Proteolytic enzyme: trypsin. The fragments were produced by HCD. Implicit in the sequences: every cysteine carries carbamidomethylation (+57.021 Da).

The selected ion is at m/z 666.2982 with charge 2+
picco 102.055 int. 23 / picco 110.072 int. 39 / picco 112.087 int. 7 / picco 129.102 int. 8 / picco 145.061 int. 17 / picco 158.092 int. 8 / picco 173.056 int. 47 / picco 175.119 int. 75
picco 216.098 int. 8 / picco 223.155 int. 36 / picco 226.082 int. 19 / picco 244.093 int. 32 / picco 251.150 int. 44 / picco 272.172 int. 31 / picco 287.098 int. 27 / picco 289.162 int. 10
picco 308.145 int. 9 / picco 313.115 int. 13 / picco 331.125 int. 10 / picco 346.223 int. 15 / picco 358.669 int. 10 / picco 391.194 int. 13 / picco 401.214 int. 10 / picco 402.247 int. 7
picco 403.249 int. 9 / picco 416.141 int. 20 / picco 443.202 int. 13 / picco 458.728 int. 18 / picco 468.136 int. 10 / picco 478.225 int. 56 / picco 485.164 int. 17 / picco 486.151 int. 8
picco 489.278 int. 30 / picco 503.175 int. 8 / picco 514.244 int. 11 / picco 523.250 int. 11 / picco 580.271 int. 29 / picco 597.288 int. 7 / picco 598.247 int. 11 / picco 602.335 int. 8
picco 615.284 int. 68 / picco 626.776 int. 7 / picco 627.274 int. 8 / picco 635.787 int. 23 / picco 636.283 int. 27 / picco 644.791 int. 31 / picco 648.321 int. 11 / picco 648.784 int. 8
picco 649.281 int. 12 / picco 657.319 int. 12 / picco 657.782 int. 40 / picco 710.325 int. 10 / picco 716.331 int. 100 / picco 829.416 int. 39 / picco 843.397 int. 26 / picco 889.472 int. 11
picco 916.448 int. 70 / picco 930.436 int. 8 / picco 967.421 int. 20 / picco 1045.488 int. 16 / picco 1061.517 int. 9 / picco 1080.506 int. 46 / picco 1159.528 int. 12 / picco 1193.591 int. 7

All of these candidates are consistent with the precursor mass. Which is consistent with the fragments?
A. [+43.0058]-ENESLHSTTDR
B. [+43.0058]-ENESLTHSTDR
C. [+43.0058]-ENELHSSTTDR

B. Matching the b and y ions to the spectrum gives 15 for A, 18 for B and 11 for C.

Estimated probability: 99%
Fragment assignments: imm(E) (102.055) | imm(H) (110.072) | imm(R-NH3) (112.087) | a1 (145.061) | y1-NH3 (158.092) | b1 (173.056) | y1 (175.119) | int NE-CO (216.098) | int NE-H2O (226.082) | int NE (244.093) | b2 (287.098) | y5^2+ (308.145) | int NES-H2O (313.115) | int NES (331.125) | y6^2+ (358.669) | y3 (391.194) | b3 (416.141) | y8^2+ (458.728) | y4 (478.225) | b4-H2O (485.164) | b4-NH3 (486.151) | b4 (503.175) | y9-H2O^2+ (514.244) | y9^2+ (523.250) | y10^2+ (580.271) | b5-H2O (598.247) | y5 (615.284) | prec-NH3^2+ (657.782) | y6 (716.331) | y7 (829.416) | y8 (916.448) | y9 (1045.488) | y10 (1159.528)